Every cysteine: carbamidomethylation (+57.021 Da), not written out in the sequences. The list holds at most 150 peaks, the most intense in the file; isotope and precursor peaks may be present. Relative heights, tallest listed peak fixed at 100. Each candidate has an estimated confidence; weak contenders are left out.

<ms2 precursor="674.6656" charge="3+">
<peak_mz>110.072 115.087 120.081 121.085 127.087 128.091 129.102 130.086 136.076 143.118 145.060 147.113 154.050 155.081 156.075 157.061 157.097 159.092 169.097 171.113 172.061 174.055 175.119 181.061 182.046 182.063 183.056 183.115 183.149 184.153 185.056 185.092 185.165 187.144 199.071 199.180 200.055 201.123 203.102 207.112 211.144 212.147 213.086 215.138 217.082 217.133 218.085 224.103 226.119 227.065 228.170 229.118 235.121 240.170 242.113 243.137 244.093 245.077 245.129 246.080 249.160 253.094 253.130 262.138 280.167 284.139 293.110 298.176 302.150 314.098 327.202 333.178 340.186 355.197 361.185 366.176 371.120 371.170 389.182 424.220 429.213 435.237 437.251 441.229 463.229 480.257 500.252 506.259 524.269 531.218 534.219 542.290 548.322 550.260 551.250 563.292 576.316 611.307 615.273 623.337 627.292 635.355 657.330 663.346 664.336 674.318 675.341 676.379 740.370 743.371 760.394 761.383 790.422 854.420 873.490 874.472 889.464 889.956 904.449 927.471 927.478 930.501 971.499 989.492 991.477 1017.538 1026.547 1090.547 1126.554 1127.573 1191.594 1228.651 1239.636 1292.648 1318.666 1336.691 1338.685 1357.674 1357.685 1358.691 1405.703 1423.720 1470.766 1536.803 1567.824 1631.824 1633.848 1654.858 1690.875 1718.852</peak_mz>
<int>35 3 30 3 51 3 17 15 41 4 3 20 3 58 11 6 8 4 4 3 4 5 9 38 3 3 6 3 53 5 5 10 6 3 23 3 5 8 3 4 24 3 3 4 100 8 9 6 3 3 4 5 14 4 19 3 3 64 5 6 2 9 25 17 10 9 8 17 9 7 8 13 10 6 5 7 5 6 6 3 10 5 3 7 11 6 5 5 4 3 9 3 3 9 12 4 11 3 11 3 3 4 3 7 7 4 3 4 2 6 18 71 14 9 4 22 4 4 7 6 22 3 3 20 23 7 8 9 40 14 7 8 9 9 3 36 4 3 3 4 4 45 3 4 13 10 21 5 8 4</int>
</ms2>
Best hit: DESGPISPLHDIPLW(diox)ADK (0.90)
Elemental formula: C90H136N22O31 | Bonds covered: 16 of 17 | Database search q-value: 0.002 | Stretches of unproven order: D1-E2
Assigned peaks:
- 110.072: imm H
- 127.087: int(GP-CO)
- 128.091: int(GP-CO) M+1
- 129.102: y(1)-H2O
- 130.086: y(1)-NH3
- 145.060: int(SG)
- 147.113: y(1)
- 155.081: int(GP)
- 157.097: int(SP-CO)
- 159.092: imm W
- 183.115: int(IS-H2O)
- 183.149: int(PI-CO)
- 184.153: int(PI-CO) M+1
- 185.092: int(SP)
- 201.123: int(IS)
- 211.144: int(PI)
- 212.147: int(PI) M+1
- 217.082: a(2)
- 218.085: a(2) M+1
- 224.103: int(SGP-H2O)
- 227.065: b(2)-H2O
- 229.118: int(DI)
- 242.113: int(SGP)
- 245.077: b(2)
- 246.080: b(2) M+1
- 253.094: int(HD)
- 262.138: y(2)
- 280.167: int(PIS-H2O)
- 298.176: int(PIS)
- 314.098: b(3)-H2O
- 333.178: y(3)
- 355.197: int(SGPI)
- 366.176: int(LHD)
- 371.120: b(4)-H2O
- 429.213: int(PLW(diox))
- 435.237: int(SPLH)
- 463.229: int(PLHD)
- 500.252: int(PLW(diox)A)
- 534.219: y(4)-NH3
- 551.250: y(4)
- 576.316: int(PLHDI)
- 615.273: int(PLW(diox)AD)
- 664.336: y(5)
- 743.371: y(6)-H2O
- 760.394: y(13)-NH3 2+
- 761.383: y(6)
- 874.472: y(7)
- 889.464: y(16) 2+
- 989.492: y(8)
- 1126.554: y(9)
- 1239.636: y(10)
- 1318.666: y(11)-H2O
- 1336.691: y(11)
- 1405.703: y(12)-H2O
- 1423.720: y(12)
- 1536.803: y(13)
- 1633.848: y(14)
- 1690.875: y(15)

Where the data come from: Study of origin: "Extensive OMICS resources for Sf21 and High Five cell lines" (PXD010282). The study's record names Spodoptera frugiperda and Trichoplusia ni. Experimental condition: strain: Sf21; material: cells; extract: tryptic peptides, high pH reversed-phase prefractionated; method: MaxQuant Andromeda peak list, HCD FTMS. The enzyme used for digestion was trypsin. Fragment m/z values are singly charged equivalents where a charge could be assigned, and as recorded otherwise.